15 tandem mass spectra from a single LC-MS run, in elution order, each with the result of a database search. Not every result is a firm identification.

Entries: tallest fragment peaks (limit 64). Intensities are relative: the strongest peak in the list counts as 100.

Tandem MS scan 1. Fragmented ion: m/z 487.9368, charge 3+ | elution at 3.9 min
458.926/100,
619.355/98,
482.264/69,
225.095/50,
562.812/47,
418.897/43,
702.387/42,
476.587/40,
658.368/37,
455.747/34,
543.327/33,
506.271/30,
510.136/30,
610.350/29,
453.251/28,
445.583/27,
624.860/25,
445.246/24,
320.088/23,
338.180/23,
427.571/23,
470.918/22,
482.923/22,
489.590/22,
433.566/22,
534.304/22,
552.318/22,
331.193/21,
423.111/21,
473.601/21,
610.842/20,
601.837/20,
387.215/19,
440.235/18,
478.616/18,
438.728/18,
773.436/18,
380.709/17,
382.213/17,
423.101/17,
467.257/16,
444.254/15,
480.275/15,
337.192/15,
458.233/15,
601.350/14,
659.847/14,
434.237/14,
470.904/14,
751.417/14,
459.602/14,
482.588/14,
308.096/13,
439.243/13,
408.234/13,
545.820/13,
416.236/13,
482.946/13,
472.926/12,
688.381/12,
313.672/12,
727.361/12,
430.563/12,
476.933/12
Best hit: SHILTHAKAKNNQ
Posterior probability: 99%
Fragment ions: 702.387 = y6; 773.436 = y7; 387.215 = y7^2; 455.747 = y8^2; 506.271 = y9^2; 562.812 = y10^2; 619.355 = y11^2; 458.926 = y12^3; 225.095 = b2; 338.180 = b3; 552.318 = b5; 380.709 = b7^2; 480.275 = b9^2; 601.350 = b11^2; 658.368 = b12^2; 610.350 = y11-H2O^2; 610.842 = y11-NH3^2; 534.304 = b5-H2O; 482.264 = precursor-NH3^3; 408.234 = int HAKA

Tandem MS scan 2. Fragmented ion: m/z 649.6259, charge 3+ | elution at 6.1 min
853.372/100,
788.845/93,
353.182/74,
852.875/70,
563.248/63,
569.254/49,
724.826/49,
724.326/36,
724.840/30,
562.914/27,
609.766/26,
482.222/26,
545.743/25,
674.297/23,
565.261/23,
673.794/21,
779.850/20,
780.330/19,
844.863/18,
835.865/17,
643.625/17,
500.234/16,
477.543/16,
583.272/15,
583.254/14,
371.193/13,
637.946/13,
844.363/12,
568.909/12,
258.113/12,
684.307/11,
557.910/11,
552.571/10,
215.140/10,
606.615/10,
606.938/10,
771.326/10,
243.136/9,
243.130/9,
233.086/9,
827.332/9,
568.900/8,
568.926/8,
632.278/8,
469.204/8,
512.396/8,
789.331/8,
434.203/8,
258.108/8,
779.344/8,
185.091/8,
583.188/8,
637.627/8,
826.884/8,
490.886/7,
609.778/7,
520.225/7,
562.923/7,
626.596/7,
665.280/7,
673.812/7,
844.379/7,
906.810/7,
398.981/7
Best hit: ELQETQQERENEREE
Posterior probability: 90%
Fragment ions: 545.743 = y8^2; 609.766 = y9^2; 673.794 = y10^2; 724.326 = y11^2; 788.845 = y12^2; 852.875 = y13^2; 606.615 = y14^3; 243.136 = b2; 371.193 = b3; 500.234 = b4; 665.280 = y10-NH3^2; 779.850 = y12-H2O^2; 780.330 = y12-NH3^2; 844.363 = y13-NH3^2; 353.182 = b3-H2O; 482.222 = b4-H2O; 583.272 = b5-H2O; 684.307 = b11-H2O^2; 826.884 = b13-H2O^2; 215.140 = a2; 643.625 = precursor-H2O^3; 258.108 = int QE; 674.297 = y10^2 iso1; 724.826 = y11^2 iso1; 844.863 = y13-NH3^2 iso1; 853.372 = y13^2 iso1

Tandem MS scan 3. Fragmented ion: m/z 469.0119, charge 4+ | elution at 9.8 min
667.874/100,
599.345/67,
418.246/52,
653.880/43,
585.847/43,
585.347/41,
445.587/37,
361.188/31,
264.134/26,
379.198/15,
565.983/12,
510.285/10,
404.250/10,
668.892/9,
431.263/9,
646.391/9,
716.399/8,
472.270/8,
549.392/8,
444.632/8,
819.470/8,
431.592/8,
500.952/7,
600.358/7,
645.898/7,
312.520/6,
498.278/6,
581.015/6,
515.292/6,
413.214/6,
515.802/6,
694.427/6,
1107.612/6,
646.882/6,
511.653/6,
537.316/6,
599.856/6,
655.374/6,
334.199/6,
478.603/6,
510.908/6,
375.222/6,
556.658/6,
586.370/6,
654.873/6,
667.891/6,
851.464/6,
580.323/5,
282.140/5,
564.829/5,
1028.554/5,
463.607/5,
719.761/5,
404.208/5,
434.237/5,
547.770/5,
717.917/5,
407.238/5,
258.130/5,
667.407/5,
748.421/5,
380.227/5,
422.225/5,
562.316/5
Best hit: ARPVSRPAPPPAHPPPSAA
Posterior probability: 90%
Fragment ions: 667.407 = b6; 334.199 = b6^2; 418.246 = b8^2; 515.292 = b10^2; 599.345 = b12^2; 667.874 = b13^2; 445.587 = b13^3; 716.399 = b14^2; 510.285 = b15^3; 407.238 = b4-NH3; 379.198 = int PPPS; 537.316 = int PVSRP

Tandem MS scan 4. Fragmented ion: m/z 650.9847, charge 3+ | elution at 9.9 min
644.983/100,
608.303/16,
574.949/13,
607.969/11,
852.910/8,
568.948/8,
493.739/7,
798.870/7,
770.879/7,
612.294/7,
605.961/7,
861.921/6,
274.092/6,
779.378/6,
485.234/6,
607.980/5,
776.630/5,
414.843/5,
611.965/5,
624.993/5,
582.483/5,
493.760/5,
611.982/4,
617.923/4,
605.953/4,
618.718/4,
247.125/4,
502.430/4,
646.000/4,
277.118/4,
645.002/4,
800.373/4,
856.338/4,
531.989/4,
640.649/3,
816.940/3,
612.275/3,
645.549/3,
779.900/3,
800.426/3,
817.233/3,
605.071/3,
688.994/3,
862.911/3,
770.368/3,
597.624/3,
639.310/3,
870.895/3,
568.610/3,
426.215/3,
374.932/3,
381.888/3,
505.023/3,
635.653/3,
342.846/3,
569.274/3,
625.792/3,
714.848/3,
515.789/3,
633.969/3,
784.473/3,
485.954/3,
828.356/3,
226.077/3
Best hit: EVKGEEKGENQNSKFEV
Posterior probability: 90%
Fragment ions: 247.125 = y2; 426.215 = y7^2; 861.921 = y15^2; 574.949 = y15^3; 607.969 = y16^3; 800.426 = b7; 493.739 = b9^2; 779.378 = b14^2; 852.910 = b15^2; 485.234 = b9-NH3^2; 770.368 = b14-H2O^2; 770.879 = b14-NH3^2; 644.983 = precursor-H2O^3; 608.303 = y16^3 iso1

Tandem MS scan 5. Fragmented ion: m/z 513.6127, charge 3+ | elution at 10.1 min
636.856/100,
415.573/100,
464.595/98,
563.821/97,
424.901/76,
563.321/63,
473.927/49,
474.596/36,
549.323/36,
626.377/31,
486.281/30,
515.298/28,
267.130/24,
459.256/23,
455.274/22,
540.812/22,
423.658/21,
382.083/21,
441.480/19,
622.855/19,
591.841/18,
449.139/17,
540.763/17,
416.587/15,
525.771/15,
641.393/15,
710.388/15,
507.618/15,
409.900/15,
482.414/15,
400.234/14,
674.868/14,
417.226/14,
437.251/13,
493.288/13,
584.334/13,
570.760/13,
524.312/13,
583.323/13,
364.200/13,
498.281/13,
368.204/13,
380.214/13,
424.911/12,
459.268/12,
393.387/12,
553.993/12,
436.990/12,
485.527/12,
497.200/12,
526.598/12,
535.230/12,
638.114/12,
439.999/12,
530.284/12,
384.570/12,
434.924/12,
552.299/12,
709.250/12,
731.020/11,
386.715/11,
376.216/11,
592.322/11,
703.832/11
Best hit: AVRNGKYKAHFFT
Posterior probability: 98%
Fragment ions: 498.281 = b5; 626.377 = b6; 459.268 = b8^2; 563.321 = b10^2; 636.856 = b11^2; 710.388 = b12^2; 267.130 = y4-H2O^2; 386.715 = b7-NH3^2; 486.281 = b9-NH3^2

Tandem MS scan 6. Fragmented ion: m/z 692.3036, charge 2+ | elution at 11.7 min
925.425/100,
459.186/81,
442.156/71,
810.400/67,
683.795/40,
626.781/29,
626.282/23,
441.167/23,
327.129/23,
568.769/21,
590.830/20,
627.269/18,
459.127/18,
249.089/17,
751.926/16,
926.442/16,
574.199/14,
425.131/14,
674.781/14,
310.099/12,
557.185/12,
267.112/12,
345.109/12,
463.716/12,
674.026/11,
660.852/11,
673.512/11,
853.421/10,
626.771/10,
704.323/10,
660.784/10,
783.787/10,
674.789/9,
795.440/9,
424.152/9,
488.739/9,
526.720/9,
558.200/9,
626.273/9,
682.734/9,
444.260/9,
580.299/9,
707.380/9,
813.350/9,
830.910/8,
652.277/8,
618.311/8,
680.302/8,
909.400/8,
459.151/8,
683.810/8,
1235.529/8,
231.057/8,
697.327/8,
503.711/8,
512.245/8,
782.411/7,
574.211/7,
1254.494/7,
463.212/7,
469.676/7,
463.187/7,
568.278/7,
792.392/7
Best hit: LSIHETEDPNDN
Posterior probability: 90%
Fragment ions: 459.186 = y4; 574.211 = y5; 580.299 = b5; 810.400 = b7; 925.425 = b8; 463.212 = b8^2; 568.769 = b10^2; 626.282 = b11^2; 231.057 = y2-NH3; 345.109 = y3-NH3; 441.167 = y4-H2O; 442.156 = y4-NH3; 557.185 = y5-NH3; 792.392 = b7-H2O; 782.411 = a7; 683.795 = precursor-NH3^2; 327.129 = int DPN; 626.781 = b11^2 iso1

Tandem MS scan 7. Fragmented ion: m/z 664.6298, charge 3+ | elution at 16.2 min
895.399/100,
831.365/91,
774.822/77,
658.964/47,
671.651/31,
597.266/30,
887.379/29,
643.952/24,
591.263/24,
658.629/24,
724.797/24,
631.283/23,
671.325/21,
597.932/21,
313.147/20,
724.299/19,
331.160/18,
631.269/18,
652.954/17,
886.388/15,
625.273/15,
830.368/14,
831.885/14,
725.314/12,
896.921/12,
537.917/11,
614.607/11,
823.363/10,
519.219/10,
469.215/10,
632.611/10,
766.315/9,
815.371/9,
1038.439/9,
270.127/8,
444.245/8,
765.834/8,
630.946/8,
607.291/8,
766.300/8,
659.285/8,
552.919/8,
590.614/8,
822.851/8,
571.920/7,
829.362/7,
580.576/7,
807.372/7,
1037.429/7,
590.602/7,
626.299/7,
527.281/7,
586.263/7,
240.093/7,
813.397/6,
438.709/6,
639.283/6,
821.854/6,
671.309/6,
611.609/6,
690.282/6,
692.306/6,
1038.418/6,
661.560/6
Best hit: TTQLTADSHPSYHTDGFN
Posterior probability: 90%
Fragment ions: 690.282 = y6; 1037.429 = y9; 519.219 = y9^2; 631.269 = y11^2; 724.299 = y13^2; 774.822 = y14^2; 831.365 = y15^2; 895.399 = y16^2; 597.266 = y16^3; 630.946 = y17^3; 331.160 = b3; 444.245 = b4; 766.315 = y14-NH3^2; 822.851 = y15-NH3^2; 886.388 = y16-H2O^2; 313.147 = b3-H2O; 527.281 = b5-H2O; 469.215 = b9-H2O^2; 658.629 = precursor-H2O^3; 658.964 = precursor-NH3^3; 586.263 = int PSYHT; 724.797 = y13^2 iso1; 1038.439 = y9 iso1

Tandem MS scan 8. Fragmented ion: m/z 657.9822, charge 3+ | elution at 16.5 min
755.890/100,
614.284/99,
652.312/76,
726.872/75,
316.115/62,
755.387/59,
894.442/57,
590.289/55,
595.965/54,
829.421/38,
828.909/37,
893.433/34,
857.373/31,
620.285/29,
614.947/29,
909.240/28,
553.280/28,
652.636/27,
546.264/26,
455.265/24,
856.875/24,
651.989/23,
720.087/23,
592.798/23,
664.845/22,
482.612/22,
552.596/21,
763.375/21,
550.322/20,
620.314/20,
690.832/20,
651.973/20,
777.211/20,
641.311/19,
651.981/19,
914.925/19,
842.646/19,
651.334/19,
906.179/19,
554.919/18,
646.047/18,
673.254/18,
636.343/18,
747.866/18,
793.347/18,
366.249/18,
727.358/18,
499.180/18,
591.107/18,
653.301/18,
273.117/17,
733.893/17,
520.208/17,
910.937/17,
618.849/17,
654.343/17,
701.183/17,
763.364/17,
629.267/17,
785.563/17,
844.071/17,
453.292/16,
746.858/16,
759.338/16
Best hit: DAEFGHDSGFEVRHQKL
Posterior probability: 90%
Fragment ions: 455.265 = y7^2; 726.872 = y12^2; 755.387 = y13^2; 828.909 = y14^2; 893.433 = y15^2; 595.965 = y15^3; 316.115 = b3; 520.208 = b5; 856.875 = b15^2; 746.858 = y13-NH3^2; 651.981 = precursor-H2O^3; 652.312 = precursor-NH3^3; 550.322 = int RHQK; 755.890 = y13^2 iso1; 857.373 = b15^2 iso1

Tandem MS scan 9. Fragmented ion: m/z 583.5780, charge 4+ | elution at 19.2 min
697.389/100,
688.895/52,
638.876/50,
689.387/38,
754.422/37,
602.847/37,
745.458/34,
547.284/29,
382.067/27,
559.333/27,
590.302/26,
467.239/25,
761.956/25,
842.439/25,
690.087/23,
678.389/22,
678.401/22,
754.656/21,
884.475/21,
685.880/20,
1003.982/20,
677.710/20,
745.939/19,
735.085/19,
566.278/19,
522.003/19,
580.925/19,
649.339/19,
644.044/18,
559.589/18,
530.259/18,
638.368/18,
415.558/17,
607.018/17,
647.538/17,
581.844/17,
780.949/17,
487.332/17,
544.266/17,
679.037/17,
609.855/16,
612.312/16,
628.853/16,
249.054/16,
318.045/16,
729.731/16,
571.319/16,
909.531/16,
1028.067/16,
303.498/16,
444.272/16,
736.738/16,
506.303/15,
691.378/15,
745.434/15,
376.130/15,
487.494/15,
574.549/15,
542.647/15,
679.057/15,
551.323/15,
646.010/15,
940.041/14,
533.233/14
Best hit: AGLGSQEKALTASPPAARRSLLH
Posterior probability: 90%
Fragment ions: 559.333 = y10^2; 602.847 = y11^2; 638.368 = y12^2; 688.895 = y13^2; 745.434 = y14^2; 780.949 = y15^2; 909.531 = y17^2; 678.389 = y19^3; 697.389 = y20^3; 735.085 = y21^3; 842.439 = b9; 745.939 = y14^2 iso1

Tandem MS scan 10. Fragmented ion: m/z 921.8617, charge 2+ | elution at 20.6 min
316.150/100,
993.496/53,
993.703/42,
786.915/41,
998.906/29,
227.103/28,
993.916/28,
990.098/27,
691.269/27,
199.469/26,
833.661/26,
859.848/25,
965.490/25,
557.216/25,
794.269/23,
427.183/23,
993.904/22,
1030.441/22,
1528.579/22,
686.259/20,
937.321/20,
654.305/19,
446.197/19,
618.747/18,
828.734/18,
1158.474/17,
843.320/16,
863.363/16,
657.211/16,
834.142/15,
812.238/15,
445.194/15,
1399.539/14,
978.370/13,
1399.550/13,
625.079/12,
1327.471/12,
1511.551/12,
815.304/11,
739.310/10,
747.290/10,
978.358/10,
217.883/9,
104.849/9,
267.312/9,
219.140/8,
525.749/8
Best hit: EDSPQEEYQEYEPEA
Posterior probability: 90%
Fragment ions: 316.150 = y3; 445.194 = y4; 557.216 = b5; 686.259 = b6; 815.304 = b7; 978.370 = b8; 427.183 = y4-H2O

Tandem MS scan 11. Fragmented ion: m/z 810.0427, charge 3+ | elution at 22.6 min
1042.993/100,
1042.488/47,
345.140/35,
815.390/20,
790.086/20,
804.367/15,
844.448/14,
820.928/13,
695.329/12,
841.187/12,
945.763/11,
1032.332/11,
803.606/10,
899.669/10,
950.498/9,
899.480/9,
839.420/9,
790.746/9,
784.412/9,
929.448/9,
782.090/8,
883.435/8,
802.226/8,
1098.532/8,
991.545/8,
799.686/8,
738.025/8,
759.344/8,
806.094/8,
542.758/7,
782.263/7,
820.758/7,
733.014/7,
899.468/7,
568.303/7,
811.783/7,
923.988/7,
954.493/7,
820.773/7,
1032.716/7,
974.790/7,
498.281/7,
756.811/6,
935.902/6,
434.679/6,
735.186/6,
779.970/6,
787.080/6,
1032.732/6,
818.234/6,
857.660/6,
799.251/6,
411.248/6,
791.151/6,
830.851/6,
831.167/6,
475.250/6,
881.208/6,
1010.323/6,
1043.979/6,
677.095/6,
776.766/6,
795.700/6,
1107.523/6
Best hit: SEQPEEVLSSEEETAGVEHVRS
Posterior probability: 60%
Runners-up: anything else (confidence 40%)
Fragment ions: 498.281 = y4; 815.390 = y15^2; 929.448 = y17^2; 1042.488 = y19^2; 695.329 = y19^3; 345.140 = b3; 804.367 = precursor-NH3^3; 1042.993 = y19^2 iso1

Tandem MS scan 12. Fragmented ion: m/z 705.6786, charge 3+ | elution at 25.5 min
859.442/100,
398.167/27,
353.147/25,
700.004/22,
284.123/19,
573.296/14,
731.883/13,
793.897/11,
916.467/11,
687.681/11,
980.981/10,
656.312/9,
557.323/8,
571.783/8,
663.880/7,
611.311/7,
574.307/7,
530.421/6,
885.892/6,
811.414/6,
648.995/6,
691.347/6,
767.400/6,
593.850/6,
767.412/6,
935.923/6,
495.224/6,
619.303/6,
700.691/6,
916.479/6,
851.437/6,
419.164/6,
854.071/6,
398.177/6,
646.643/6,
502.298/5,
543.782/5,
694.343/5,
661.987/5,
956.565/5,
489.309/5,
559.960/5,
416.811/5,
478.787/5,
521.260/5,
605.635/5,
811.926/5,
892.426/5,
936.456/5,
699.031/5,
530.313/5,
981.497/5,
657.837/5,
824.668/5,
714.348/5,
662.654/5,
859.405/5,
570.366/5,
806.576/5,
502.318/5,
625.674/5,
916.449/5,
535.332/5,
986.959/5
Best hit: GPENPSASFDGTPAREEKLL
Posterior probability: 90%
Fragment ions: 502.318 = y4; 557.323 = y10^2; 731.883 = y13^2; 767.400 = y14^2; 859.442 = y16^2; 916.467 = y17^2; 611.311 = y17^3; 980.981 = y18^2; 284.123 = b3; 398.167 = b4; 495.224 = b5; 935.923 = b18^2; 700.004 = precursor-NH3^3

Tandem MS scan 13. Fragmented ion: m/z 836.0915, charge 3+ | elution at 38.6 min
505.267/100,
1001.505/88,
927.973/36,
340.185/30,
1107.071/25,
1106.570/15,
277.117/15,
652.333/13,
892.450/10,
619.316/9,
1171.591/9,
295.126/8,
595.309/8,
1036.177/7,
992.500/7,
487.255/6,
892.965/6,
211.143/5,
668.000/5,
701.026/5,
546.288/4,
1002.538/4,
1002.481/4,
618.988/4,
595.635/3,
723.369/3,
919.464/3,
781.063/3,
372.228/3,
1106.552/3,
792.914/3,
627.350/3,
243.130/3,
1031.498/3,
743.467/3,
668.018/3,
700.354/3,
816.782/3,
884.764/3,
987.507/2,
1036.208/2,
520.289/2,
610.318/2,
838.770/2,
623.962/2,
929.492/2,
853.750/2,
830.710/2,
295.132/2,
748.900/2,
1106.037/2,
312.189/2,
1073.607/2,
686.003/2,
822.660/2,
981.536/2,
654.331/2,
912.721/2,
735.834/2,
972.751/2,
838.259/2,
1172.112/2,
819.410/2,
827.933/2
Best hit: RPVKVYPNVAENESAEAFPLEF
Posterior probability: 90%
Fragment ions: 295.132 = y2; 505.267 = y4; 652.333 = y5; 723.369 = y6; 743.467 = b6; 372.228 = b6^2; 627.350 = b11^2; 748.900 = b13^2; 827.933 = b15^2; 892.450 = b16^2; 927.973 = b17^2; 1001.505 = b18^2; 1106.570 = b20^2; 277.117 = y2-H2O; 487.255 = y4-H2O; 819.410 = b15-NH3^2; 919.464 = b17-NH3^2; 992.500 = b18-H2O^2; 211.143 = int PL; 340.185 = int PLE; 1107.071 = b20^2 iso1

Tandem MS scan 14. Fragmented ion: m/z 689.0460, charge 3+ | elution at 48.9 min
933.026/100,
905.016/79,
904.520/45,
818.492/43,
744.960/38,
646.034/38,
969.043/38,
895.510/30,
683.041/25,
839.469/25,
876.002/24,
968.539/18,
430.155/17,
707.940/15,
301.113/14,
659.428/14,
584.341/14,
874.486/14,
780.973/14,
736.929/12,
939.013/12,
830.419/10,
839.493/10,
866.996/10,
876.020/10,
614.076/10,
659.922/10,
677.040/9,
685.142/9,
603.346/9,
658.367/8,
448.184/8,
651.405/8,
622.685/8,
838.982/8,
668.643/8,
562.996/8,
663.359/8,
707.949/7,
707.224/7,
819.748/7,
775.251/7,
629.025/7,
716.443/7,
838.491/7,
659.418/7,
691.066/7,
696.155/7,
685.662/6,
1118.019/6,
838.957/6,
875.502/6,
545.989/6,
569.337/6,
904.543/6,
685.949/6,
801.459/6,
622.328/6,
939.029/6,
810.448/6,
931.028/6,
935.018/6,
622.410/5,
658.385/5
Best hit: (+42.01)-SAGGDFGNPLRKFKLVFLG
Posterior probability: 99%
Fragment ions: 659.428 = y11^2; 716.443 = y12^2; 744.960 = y13^2; 818.492 = y14^2; 876.002 = y15^2; 904.520 = y16^2; 603.346 = y16^3; 933.026 = y17^2; 968.539 = y18^2; 646.034 = y18^3; 430.155 = b5; 939.013 = b17^2; 659.418 = y6-NH3; 707.940 = y12-NH3^2; 866.996 = y15-H2O^2; 895.510 = y16-H2O^2; 683.041 = precursor-H2O^3; 301.113 = int AGGD; 905.016 = y16^2 iso1; 969.043 = y18^2 iso1

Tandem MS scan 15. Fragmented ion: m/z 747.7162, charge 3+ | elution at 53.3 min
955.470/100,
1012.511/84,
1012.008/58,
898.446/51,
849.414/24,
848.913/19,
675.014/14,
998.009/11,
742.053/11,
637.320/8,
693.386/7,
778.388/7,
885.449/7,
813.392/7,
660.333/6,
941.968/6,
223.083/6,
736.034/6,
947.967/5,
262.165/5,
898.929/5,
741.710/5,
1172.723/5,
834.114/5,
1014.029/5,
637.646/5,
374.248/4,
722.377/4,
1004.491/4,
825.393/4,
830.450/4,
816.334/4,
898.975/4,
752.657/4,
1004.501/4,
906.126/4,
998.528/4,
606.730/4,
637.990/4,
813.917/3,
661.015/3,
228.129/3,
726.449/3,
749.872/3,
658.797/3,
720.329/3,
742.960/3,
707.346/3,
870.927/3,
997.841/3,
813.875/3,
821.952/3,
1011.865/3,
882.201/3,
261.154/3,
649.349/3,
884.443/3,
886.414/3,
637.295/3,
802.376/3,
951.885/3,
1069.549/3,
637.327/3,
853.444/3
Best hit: IFLLGHDIDFGHMEAVNLLS
Posterior probability: 90%
Fragment ions: 849.414 = y15^2; 374.248 = b3; 813.392 = b14^2; 848.913 = b15^2; 898.446 = b16^2; 955.470 = b17^2; 1012.008 = b18^2; 741.710 = precursor-H2O^3; 742.053 = precursor-NH3^3; 1012.511 = b18^2 iso1

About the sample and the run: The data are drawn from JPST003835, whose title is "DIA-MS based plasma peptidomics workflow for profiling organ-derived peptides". The sample analysed here came from Mus musculus. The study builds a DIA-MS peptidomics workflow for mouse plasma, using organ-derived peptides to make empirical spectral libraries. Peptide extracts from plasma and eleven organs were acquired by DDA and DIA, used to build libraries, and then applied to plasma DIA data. Sample conditions: material: hippocampus; extract: endogenous peptide extract. Which protease was used? None; the peptides were measured undigested. The mass spectrometer used for acquisition was timsTOF HT.